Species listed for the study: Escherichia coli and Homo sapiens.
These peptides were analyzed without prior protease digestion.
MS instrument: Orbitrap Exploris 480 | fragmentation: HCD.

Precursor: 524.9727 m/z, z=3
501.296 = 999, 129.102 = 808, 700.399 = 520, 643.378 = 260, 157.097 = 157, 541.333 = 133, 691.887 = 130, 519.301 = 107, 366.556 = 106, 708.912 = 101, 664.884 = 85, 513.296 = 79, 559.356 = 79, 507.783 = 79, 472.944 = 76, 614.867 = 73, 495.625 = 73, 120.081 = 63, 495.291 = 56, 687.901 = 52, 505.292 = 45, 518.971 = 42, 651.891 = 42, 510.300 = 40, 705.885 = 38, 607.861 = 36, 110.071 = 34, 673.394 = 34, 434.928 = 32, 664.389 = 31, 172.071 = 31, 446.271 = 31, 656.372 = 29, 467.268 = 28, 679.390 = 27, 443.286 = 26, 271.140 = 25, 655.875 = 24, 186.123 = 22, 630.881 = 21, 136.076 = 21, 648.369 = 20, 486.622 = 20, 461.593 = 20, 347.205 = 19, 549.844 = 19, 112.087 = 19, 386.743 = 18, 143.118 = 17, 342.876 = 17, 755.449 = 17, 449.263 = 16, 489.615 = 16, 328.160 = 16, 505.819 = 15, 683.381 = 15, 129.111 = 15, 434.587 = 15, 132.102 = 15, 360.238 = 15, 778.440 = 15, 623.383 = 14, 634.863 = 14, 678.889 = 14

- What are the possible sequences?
  GVNGFGRIGRLVTRA (secure, 99%)

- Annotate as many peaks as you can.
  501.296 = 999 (?), 129.102 = 808 (a2), 700.399 = 520 (y13-NH3++), 643.378 = 260 (y12-NH3++), 157.097 = 157 (b2), 541.333 = 133 (y10-NH3++), 691.887 = 130 (?), 519.301 = 107 (precursor-NH3+++), 366.556 = 106 (?), 708.912 = 101 (y13++), 664.884 = 85 (?), 513.296 = 79 (?), 559.356 = 79 (y5), 507.783 = 79 (b10++), 472.944 = 76 (y13+++), 614.867 = 73 (y11-NH3++), 495.625 = 73 (?), 120.081 = 63 (imm(F)), 495.291 = 56 (?), 687.901 = 52 (?), 505.292 = 45 (?), 518.971 = 42 (precursor-H2O+++), 651.891 = 42 (y12++), 510.300 = 40 (?), 705.885 = 38 (?), 607.861 = 36 (?), 110.071 = 34 (?), 673.394 = 34 (?), 434.928 = 32 (y12+++), 664.389 = 31 (b13++), 172.071 = 31 (internal NG), 446.271 = 31 (y4), 656.372 = 29 (b13-NH3++ isotope), 467.268 = 28 (?), 679.390 = 27 (?), 443.286 = 26 (y8++), 271.140 = 25 (b3), 655.875 = 24 (b13-NH3++), 186.123 = 22 (?), 630.881 = 21 (?), 136.076 = 21 (?), 648.369 = 20 (?), 486.622 = 20 (?), 461.593 = 20 (?), 347.205 = 19 (y3), 549.844 = 19 (y10++), 112.087 = 19 (imm(R-NH3)), 386.743 = 18 (y7++), 143.118 = 17 (?), 342.876 = 17 (?), 755.449 = 17 (y7-NH3), 449.263 = 16 (?), 489.615 = 16 (?), 328.160 = 16 (b4), 505.819 = 15 (?), 683.381 = 15 (?), 129.111 = 15 (?), 434.587 = 15 (?), 132.102 = 15 (?), 360.238 = 15 (?), 778.440 = 15 (?), 623.383 = 14 (y11++), 634.863 = 14 (?), 678.889 = 14 (?)